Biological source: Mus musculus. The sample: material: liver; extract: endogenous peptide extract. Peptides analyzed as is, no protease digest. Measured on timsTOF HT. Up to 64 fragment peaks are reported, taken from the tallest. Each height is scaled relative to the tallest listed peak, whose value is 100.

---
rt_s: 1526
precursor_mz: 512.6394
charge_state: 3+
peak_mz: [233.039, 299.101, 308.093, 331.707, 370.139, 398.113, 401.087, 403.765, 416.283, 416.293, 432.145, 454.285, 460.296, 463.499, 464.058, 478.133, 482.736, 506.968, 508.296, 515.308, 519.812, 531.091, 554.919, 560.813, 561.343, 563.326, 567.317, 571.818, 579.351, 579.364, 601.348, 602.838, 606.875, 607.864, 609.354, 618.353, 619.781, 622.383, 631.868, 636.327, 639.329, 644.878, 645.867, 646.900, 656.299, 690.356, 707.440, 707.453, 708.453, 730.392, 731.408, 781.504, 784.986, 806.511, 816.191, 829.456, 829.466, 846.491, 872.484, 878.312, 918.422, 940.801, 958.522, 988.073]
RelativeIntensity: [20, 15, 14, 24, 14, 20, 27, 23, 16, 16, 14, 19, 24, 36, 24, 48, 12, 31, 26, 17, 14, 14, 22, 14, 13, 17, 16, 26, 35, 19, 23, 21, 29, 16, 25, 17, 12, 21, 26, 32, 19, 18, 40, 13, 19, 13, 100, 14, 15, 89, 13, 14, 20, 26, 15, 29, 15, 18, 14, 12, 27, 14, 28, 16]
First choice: FPRSIEVKYIGVK, secure, 99%
Modified residues: none
Molecular formula: C73H118N18O18
Bonds covered: 6 of 12
Protein: Transmembrane protein 106B (Tmem106b, Q80X71)
Residues: 118-130
Taxon: Mus musculus
Fragment annotation: y7 2+ at 403.77 | y4 at 416.28 | parent-NH3 3+ at 506.97 | b9 2+ at 560.81 | y5 at 579.35 | b5 at 601.35 | b11 2+ at 645.87 | y6 at 707.44 | b6 at 730.39 | y7 at 806.51 | b7 at 829.46